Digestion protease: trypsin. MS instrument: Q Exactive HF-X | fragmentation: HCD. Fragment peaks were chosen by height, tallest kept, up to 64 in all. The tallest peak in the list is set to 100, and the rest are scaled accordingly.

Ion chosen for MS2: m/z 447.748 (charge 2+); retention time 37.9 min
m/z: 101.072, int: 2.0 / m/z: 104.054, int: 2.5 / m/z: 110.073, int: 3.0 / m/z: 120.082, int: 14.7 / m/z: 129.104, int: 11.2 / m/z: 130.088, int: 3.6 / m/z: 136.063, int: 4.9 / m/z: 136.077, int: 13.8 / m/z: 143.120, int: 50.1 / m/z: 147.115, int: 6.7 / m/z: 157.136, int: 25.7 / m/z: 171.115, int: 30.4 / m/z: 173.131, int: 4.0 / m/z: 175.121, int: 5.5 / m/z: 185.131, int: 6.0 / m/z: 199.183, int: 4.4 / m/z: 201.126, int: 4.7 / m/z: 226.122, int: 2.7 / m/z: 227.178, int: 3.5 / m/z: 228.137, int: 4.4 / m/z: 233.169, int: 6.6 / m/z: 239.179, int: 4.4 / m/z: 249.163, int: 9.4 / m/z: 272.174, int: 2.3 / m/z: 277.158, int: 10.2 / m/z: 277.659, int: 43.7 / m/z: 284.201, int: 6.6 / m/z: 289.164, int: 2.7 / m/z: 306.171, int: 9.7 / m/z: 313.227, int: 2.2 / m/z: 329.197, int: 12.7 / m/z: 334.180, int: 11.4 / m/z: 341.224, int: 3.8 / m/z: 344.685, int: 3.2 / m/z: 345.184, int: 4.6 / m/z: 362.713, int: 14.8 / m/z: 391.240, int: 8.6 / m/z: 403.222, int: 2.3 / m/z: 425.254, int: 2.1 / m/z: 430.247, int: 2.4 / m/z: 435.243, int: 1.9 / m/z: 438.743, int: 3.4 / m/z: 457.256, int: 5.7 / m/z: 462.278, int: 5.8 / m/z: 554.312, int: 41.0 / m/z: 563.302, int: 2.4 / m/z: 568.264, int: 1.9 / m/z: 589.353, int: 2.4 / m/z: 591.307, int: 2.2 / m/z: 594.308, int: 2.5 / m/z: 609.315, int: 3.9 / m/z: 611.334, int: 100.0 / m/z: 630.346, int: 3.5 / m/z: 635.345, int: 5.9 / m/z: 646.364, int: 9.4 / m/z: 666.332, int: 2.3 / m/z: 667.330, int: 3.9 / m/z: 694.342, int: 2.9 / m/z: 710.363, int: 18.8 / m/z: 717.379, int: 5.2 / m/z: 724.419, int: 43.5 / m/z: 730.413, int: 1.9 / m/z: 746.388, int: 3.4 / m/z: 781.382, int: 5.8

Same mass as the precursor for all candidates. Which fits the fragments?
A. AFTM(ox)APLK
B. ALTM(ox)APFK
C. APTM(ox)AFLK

B, sequence ALTM(ox)APFK. Series b and y, matched ions: 1 for A, 6 for B and 1 for C.

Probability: 99%
Peak identities: y_1 = 147.12, y_3 = 391.24, y_4 = 462.28, y_5 = 609.32, y_6 = 710.36, b_2 = 185.13, y_1-H2O = 129.10, y_1-NH3 = 130.09, y_2-NH3 = 277.16, y_6-CH4SO = 646.36, y_7-H2O 2+ = 403.22, a_2 = 157.14, precursor-H2O 2+ = 438.74, immonium M = 104.05, immonium F = 120.08